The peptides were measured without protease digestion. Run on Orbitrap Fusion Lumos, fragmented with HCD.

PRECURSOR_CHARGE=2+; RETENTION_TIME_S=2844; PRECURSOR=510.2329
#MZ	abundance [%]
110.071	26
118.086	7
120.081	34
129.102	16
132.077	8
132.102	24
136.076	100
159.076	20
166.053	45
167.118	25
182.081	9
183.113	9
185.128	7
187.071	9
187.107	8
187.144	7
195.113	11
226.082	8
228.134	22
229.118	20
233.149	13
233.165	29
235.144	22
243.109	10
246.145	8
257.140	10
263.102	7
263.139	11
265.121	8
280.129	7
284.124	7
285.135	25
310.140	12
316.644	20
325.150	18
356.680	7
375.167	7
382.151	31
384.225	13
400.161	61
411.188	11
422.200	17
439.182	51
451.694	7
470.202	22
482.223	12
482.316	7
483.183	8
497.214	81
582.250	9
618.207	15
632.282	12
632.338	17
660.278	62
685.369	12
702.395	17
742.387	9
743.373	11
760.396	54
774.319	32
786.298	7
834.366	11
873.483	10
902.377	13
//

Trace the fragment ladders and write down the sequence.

Given a precursor m/z of 510.2329 and a charge of 2+, the neutral mass equals 1018.451 Da.

From a start of one proton (1.007), the b ions read from the N-terminal end:
b2 285.135: +284.128 = a gap consistent with F + H
b3 400.161: +115.026 = D
b4 497.214: +97.053 = P
b5 660.278: +163.064 = Y
b6 774.319: +114.041 = N
b7 902.377: +128.058 = Q
From the last b ion to the whole peptide (MH+ - H2O): 99.07 = V

Reading, N- to C-terminus: <gap 284.128>DPYNQV (unresolved stretches are given as masses).

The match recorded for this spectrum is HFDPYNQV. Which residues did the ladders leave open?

HF weighs 284.127, for the gap of 284.128.
Total: 1018.451 Da calculated, 1018.451 Da from the precursor.

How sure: confident
Fragment assignments: 110.071 [H immonium]; 118.086 [y1]; 120.081 [F immonium]; 136.076 [Y immonium]; 228.134 [y2-H2O]; 229.118 [y2-NH3]; 243.109 [int. NQ]; 246.145 [y2]; 257.140 [a2]; 263.102 [int. FD]; 285.135 [b2]; 375.167 [int. PYN]; 382.151 [b3-H2O]; 400.161 [b3]; 451.694 [b7++]; 497.214 [b4]; 632.282 [a5]; 660.278 [b5]; 774.319 [b6]; 902.377 [b7]